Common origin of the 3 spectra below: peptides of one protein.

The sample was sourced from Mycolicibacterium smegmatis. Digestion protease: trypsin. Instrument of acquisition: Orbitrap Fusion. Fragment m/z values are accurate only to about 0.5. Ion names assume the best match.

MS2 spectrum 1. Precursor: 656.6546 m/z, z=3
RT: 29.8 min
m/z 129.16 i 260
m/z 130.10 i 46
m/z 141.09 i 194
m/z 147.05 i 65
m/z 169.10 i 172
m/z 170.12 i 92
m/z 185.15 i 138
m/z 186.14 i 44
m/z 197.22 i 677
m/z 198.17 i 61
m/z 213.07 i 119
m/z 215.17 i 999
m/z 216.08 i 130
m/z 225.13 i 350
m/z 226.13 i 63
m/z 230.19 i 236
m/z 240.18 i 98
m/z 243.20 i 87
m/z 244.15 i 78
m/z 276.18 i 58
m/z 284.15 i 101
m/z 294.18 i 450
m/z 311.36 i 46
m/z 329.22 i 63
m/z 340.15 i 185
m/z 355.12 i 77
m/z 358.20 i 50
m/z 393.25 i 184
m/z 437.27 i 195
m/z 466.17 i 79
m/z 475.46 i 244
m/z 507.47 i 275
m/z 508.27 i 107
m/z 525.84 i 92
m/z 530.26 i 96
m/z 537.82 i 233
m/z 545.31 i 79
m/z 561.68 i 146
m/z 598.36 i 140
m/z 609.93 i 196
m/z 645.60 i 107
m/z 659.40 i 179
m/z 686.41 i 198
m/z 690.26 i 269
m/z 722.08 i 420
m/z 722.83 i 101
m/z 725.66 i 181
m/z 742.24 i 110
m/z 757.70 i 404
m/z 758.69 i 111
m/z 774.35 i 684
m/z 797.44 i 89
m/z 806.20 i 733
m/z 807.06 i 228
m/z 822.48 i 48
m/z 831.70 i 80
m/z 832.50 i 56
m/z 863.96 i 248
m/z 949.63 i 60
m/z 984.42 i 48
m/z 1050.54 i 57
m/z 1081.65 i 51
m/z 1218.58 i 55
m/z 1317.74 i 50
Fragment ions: y1 +K (147.05), y2 +M[+15.9949] (294.18), y3 +V (393.25), y3(2+) (197.22), y4 +H (530.26), y5 +E (659.40), y8(2+) +VRV (507.47), y11(2+) +NED (686.41), y12(2+) +A (722.08), y13(2+) +A (757.70), y14(2+) +P (806.20), y14(3+) (537.82), b2 +EI (243.20), b3 +D (358.20), y1-H2O (129.16), y2-H2O (276.18), b2-H2O (225.13), b3-H2O (340.15), b4-H2O (437.27), b8-H2O (822.48), a2 (215.17)
Candidate sequences:
- EIDPAANEDVRVEHVM[+15.9949]K (confidence 0.99)

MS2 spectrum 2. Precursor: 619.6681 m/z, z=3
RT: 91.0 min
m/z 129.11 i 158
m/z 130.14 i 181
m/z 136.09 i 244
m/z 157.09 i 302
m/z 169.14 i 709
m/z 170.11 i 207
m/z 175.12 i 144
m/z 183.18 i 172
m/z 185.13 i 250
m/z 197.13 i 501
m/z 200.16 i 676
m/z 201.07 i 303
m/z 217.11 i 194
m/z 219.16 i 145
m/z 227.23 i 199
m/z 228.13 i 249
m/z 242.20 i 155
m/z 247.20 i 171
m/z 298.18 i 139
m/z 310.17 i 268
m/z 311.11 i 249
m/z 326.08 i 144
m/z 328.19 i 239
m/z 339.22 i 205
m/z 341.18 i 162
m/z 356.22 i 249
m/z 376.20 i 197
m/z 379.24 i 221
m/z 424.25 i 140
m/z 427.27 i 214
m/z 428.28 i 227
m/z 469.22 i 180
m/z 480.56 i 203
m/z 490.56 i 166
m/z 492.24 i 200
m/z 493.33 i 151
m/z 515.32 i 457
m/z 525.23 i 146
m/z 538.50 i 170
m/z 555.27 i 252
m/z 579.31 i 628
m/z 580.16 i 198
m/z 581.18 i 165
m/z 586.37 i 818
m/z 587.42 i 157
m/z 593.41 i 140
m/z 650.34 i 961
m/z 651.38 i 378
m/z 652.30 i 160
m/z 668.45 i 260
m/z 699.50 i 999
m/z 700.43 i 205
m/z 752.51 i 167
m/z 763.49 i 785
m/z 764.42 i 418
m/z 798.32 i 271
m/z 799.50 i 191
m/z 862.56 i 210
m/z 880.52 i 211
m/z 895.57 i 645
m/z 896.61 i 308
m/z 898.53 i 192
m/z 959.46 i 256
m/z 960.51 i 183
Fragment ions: y1 +R (175.12), y3 +M[+15.9949]G (379.24), y4 +L (492.24), y5 +S (579.31), y6 +A (650.34), y7 +L (763.49), y8 +V (862.56), y9 +P (959.46), y9(2+) (480.56), b2 +NL (228.13), b3 +Q (356.22), b4 +A (427.27), b5 +Q (555.27), b6 +I (668.45), b8 +TE (898.53), y1-H2O (157.09), b3-NH3 (339.22), a2 (200.16), a3 (328.19), y5 iso1 (580.16), y6 iso1 (651.38), y7 iso1 (764.42), y9 iso1 (960.51)
Candidate sequences:
- NLQAQITEPVLASLM[+15.9949]GR (confidence 0.99)

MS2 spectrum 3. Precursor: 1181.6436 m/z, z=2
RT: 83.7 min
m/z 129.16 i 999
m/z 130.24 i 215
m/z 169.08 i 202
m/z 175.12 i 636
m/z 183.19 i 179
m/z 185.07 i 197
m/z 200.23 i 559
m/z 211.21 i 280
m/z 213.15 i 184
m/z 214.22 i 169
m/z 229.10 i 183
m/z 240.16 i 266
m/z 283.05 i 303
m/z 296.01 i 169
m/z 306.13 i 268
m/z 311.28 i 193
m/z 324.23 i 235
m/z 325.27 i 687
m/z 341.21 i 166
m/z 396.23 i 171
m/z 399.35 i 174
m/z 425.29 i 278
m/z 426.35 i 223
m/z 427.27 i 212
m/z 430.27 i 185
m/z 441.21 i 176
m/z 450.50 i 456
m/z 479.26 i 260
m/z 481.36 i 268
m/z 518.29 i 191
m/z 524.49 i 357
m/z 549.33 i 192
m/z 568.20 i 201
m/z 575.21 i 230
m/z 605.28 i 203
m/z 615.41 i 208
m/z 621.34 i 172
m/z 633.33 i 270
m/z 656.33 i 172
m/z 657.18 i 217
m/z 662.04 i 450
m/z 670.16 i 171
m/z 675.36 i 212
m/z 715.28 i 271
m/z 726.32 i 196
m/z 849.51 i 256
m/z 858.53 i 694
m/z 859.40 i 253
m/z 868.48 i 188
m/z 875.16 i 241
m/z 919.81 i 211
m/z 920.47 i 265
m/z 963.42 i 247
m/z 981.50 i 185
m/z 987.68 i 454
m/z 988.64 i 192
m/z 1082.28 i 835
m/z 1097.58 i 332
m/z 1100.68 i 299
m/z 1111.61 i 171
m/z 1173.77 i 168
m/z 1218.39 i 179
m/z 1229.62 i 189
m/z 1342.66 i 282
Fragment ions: y1 +R (175.12), y2 +M (306.13), y6 (662.04), y8 +PV (858.53), y9 +E (987.68), y10 +L (1100.68), y11 +E (1229.62), y11(2+) (615.41), y12 +L (1342.66), y20(2+) (1082.28), b2 +AQ (200.23), b4 +KP (425.29), b5 +V (524.49), b6 +P (621.34), b2-NH3 (183.19), b3-NH3 (311.28), b9 or y17(2+) (919.81), y8 iso1 (859.40), y9 iso1 (988.64)
Candidate sequences:
- AQKPVPNALTLELEPVVAGEMR (confidence 0.99)

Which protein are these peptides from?
Acyl-acyl-carrier protein desaturase DesA2 (desA2, I7GF12).

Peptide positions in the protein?
AQKPVPNALTLELEPVVAGEMR (2-23), EIDPAANEDVRVEHVMK (123-139), NLQAQITEPVLASLMGR (168-184).

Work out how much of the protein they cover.
A total of 56 of 275 residues (20%).